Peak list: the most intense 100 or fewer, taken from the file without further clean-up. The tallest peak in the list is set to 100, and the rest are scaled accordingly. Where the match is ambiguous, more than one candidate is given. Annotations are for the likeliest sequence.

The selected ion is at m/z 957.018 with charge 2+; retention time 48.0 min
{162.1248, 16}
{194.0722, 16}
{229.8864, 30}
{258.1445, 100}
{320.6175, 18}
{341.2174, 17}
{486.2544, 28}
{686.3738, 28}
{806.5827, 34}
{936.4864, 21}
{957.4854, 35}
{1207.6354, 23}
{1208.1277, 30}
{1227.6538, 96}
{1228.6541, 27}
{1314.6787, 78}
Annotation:
- b3+, 258.1445
- int. AAVV, 341.2174
- b5+, 486.2544
- b7+, 686.3738
- y12+, 1227.6538
- y12+ M+1, 1228.6541
- y13+, 1314.6787
Shortlist:
1. SAVLDISPEAINDTAAVVK (0.60)
Measured neutral mass: 1912.021 Da

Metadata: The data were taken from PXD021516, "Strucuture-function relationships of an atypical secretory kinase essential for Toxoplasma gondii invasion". The analysed material came from Toxoplasma gondii GT1. Digest: trypsin. Instrument | Q Exactive Plus.